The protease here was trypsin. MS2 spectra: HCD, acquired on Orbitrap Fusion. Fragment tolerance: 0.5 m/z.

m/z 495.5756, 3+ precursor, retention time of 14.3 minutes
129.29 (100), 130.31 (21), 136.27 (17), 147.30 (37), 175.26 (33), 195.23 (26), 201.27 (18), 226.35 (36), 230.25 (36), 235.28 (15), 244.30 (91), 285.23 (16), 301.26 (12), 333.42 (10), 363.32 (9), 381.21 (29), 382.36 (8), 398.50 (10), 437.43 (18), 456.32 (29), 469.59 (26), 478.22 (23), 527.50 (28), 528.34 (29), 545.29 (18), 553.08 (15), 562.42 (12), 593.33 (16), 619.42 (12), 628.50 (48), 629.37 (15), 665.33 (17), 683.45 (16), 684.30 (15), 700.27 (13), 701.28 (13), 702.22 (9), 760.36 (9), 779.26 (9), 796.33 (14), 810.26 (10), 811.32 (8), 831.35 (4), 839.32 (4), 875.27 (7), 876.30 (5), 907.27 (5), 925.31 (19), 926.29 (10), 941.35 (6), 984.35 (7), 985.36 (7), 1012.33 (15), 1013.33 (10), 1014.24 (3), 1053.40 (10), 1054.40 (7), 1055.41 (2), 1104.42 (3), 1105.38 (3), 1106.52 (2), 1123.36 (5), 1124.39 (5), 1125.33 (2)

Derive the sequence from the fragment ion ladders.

At charge 3+, a precursor m/z of 495.5756 gives a neutral mass of 1483.705 Da.

In the y series, reading runs from the C-terminus and begins at water plus a proton (19.018):
y1 147.30: +128.28 = K/Q
y2 244.30: +97.00 = P
y3 381.21: +136.91 = H
y4 528.34: +147.13 = F
y5 665.33: +136.99 = H
y6 796.33: +131.00 = M
y7 925.31: +128.98 = E
y8 1053.40: +128.09 = K/Q
Final y -> MH+: 431.31 = an open gap

The b ladder begins at 1.007 (a proton) and is read from the N-terminus:
b2 230.25: +229.24 = a gap consistent with D + N, or K/Q + T
b3 301.26: +71.01 = A
b? 1104.42: +803.16 = an open gap
Subtracting water and the last b ion from MH+: 362.28 = an open gap

Across the two ladders, b 301.26 to the complement of y 1053.40: 131.06 = M

Reading, N- to C-terminus: <229.24>AM(K/Q)EMHFHP(K/Q) (unresolved stretches are given as masses).

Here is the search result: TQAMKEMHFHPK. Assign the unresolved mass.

TQ accounts for the 229.24 gap (calc. 229.106).
Whole peptide: calculated 1483.706 Da, measured 1483.705.

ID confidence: 99%
Peak identities:
m/z 129.29: y1-H2O
m/z 147.30: y1
m/z 226.35: y2-H2O
m/z 230.25: b2
m/z 244.30: y2
m/z 301.26: b3
m/z 333.42: y5++
m/z 381.21: y3
m/z 382.36: y3 iso1
m/z 527.50: y8++
m/z 528.34: y4
m/z 553.08: b9++
m/z 619.42: y10-H2O++
m/z 628.50: y10++
m/z 665.33: y5
m/z 683.45: y11-H2O++
m/z 796.33: y6
m/z 925.31: y7
m/z 926.29: y7 iso1
m/z 1053.40: y8
m/z 1054.40: y8 iso1
m/z 1104.42: b9